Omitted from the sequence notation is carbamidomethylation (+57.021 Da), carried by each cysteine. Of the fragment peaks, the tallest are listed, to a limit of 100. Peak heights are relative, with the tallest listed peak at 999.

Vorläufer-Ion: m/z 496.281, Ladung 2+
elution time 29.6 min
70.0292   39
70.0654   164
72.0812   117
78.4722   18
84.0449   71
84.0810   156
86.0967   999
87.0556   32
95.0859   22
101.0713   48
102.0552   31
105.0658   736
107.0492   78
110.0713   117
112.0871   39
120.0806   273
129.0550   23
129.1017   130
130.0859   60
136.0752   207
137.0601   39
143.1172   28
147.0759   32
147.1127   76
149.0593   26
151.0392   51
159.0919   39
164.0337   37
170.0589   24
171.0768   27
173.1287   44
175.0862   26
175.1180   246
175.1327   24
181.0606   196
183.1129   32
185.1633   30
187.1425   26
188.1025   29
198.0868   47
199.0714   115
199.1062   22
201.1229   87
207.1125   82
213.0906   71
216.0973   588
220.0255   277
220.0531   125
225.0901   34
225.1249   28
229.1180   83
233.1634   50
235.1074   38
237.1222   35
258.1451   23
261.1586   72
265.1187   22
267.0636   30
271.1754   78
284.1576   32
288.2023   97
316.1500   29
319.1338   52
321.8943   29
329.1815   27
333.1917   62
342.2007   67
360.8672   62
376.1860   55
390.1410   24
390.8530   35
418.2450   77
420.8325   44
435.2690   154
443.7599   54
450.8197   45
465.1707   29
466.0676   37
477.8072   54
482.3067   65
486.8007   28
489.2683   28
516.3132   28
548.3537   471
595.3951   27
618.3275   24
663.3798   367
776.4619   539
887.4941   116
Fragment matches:
175.1180 → y1
288.2023 → y2
435.2690 → y3
548.3537 → y4
663.3798 → y5
776.4619 → y6
216.0973 → b2
329.1815 → b3
271.1754 → y2-NH3
418.2450 → y3-NH3
887.4941 → y7-NH3
443.7599 → y7-H2O++
198.0868 → b2-H2O
199.0714 → b2-NH3
188.1025 → a2
201.1229 → LD-CO internal
229.1180 → LD internal
233.1634 → LF-CO internal
261.1586 → LF internal
342.2007 → LDL internal
376.1860 → DLF internal
489.2683 → LDLF internal
84.0449 → immonium Q-NH3
86.0967 → immonium L/I
101.0713 → immonium Q
112.0871 → immonium R-NH3
120.0806 → immonium F
Call: SQLDLFLR (99%)
Modified residues: none | Backbone bonds with an ion: 6 of 7 | From protein: SCF E3 ubiquitin ligase complex F-box protein GRR1 (GRR1, P24814) | Protein positions: 366-373 | Organism: Saccharomyces cerevisiae | Precursor neutral mass: 990.547 Da | Stretches of unproven order: S1-Q2

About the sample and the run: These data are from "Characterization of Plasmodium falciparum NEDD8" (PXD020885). Sample origin: Saccharomyces cerevisiae. Sample conditions: strain: BY4741; material: anti-HA immunoprecipitate of cell lysate; genotype: rub1 deletion expressing HA-tagged yeast Rub1; treatment: anti-HA immunoprecipitation; medium: YPD; extract: in-gel tryptic digest. The protein sample was treated with trypsin for digestion. Instrument: Q Exactive HF; fragmentation: HCD.